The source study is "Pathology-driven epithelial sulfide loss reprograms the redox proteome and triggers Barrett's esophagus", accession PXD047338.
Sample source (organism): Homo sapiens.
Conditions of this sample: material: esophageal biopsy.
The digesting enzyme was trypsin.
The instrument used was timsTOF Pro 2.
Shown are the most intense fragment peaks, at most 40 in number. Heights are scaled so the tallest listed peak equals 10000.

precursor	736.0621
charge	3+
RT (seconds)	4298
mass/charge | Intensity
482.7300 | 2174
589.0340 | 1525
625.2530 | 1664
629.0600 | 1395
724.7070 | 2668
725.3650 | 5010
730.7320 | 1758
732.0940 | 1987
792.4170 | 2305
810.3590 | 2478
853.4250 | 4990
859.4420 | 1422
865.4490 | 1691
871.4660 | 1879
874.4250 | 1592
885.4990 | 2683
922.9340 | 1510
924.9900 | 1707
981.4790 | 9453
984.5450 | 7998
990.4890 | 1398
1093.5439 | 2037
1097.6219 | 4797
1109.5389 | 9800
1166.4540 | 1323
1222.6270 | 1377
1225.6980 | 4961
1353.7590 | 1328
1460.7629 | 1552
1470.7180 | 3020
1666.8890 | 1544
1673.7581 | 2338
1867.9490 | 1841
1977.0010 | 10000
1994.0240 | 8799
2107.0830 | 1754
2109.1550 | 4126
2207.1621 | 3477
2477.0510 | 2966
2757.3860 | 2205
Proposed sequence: VLETKWNLLQQQTTTTSSK
Confidence: fairly confident
Alternatives: none found
Elemental formula: C96H160N26O33; Mass error: +0.2 ppm; Share of listed intensity explained: 59%; Backbone bonds with an ion: 8 of 18; Neutral mass: 2205.164 Da; Residues whose order the peaks leave open: E3-N7, T13-K19
Assigned peaks: 725.37 (y7), 853.43 (y8), 981.48 (y9), 1109.54 (y10), 1222.63 (y11), 1994.02 (y17), 2107.08 (y18), 871.47 (b7), 984.55 (b8), 1097.62 (b9), 1225.70 (b10), 1353.76 (b11), 482.73 (y9-NH3 2+), 1977.00 (y17-NH3), 1666.89 (b14-NH3)